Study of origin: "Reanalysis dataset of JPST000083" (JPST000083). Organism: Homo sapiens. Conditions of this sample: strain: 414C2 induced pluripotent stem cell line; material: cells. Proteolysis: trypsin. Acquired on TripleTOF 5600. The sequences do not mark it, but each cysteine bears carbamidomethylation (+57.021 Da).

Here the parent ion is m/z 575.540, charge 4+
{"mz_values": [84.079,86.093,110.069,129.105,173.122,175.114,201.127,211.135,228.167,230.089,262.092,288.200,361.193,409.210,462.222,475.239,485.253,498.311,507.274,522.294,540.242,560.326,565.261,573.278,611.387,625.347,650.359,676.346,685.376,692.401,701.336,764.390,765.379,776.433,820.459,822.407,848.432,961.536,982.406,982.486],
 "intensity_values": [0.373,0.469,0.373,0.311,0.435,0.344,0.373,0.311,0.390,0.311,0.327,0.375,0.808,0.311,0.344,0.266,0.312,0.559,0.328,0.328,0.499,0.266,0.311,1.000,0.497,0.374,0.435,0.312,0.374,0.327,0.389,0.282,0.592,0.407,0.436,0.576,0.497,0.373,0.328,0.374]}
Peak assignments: 409.21 [y3+ +FDK]; 522.29 [y4+ +L]; 650.36 [y6+ +GA]; 765.38 [y7+ +D]; 822.41 [y8+ +G]; 540.24 [y10++ +PC]; 685.38 [b6+]; 848.43 [b7+ +Y]; 485.25 [internal SFHL]; 110.07 [immonium H]
Candidate: TVSFHLYISTAPCGDGALFDK (prob. 90%)
Mods: only the fixed ones | Elemental formula: C104H155N25O32S | Calculated monoisotopic mass: 2298.0991 Da | Explained intensity: 26% | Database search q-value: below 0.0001 | From protein: Double-stranded RNA-specific adenosine deaminase (ADAR, P55265) | Residues: 954-974 | Organism: Homo sapiens | Neutral mass: 2298.131 Da | Stretches of unproven order: T1-L6, I8-A11, P12-C13, G16-A17, F19-K21